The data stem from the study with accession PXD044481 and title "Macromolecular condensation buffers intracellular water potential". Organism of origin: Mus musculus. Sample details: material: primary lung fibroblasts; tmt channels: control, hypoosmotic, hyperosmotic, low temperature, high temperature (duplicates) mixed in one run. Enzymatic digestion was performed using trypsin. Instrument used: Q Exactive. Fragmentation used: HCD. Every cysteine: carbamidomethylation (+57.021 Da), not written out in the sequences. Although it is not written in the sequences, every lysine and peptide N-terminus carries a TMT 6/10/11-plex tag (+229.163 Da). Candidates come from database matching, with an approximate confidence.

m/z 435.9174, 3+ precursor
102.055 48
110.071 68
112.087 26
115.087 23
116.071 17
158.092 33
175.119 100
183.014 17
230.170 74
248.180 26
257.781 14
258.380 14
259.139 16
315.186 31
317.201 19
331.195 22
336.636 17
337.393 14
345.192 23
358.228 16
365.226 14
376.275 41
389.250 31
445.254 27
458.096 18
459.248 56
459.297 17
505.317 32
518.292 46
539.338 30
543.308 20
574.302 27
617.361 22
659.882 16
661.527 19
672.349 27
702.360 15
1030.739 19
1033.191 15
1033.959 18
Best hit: SRSEVELTR (confidence 0.90)
Formula: C51[13C]4H97N16[15N]O19
Calculated mass: 1304.7251 Da
Error: +4.0 ppm
Bond coverage: 5 of 8
Source protein: GMP reductase 2 (Gmpr2, Q99L27)
Position in protein: 26-34
Neutral mass: 1304.730 Da
Residues whose order the peaks leave open: R2-E4, L7-T8
Peak annotations:
| m/z | ion |
|---|---|
| 102.055 | E immonium |
| 112.087 | R-NH3 immonium |
| 158.092 | y1-NH3 |
| 175.119 | y1 |
| 230.170 | whole tag |
| 259.139 | y2-NH3 |
| 317.201 | b1 |
| 345.192 | b4^2 |
| 389.250 | y3 |
| 459.248 | b6^2 |
| 518.292 | y4 |
| 543.308 | b3-NH3 |
| 617.361 | y5 |
| 672.349 | b4-NH3 |